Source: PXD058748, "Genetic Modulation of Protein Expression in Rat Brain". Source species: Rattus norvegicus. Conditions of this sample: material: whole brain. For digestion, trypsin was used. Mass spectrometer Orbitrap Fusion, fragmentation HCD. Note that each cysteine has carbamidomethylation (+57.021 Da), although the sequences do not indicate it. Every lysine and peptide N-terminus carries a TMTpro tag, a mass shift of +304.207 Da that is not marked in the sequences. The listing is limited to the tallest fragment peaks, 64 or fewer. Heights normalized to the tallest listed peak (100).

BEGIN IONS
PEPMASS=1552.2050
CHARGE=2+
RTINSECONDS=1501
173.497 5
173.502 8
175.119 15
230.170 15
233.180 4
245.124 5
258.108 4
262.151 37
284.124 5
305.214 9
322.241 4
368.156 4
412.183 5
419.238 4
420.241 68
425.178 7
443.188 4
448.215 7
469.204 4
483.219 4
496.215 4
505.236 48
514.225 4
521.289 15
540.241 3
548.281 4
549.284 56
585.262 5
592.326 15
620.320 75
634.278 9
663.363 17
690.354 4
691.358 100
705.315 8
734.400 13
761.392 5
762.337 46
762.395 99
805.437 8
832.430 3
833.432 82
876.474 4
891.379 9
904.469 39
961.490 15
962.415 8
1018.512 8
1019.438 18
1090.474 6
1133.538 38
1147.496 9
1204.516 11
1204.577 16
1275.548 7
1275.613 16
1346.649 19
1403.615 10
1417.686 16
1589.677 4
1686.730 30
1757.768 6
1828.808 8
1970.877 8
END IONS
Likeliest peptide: DEAAAAAGGDAAAAPGEQAGGAGAEGAEGGESR
P(correct): 0.99
Precursor error: -3.0 ppm
Intensity explained: 92%
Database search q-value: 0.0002
Protein: Myristoylated alanine-rich C-kinase substrate (Marcks, P30009)
Measured neutral mass: 3102.395 Da
Order not fixed by the main ion series: G16-E17, G30-E31
Annotation: 175.119: y1; 245.124: y2-NH3; 258.108: internal EQ; 262.151: y2; 284.124: internal PGE; 305.214: tag ion; 412.183: internal PGEQ; 420.241: b1; 448.215: y4; 483.219: internal PGEQA; 505.236: y5; 521.289: a2; 540.241: internal PGEQAG; 549.284: b2; 592.326: a3; 620.320: b3; 634.278: y6; 663.363: a4; 691.358: b4; 705.315: y7; 734.400: a5; 762.337: y8; 762.395: b5; 805.437: a6; 833.432: b6; 876.474: a7; 891.379: y9; 904.469: b7; 961.490: b8; 962.415: y10; 1018.512: b9; 1019.438: y11; 1090.474: y12; 1133.538: b10; 1147.496: y13; 1204.516: y14; 1204.577: b11; 1275.548: y15; 1275.613: b12; 1346.649: b13; 1403.615: y16; 1417.686: b14; 1589.677: y18; 1686.730: y19; 1757.768: y20; 1828.808: y21; 1970.877: y23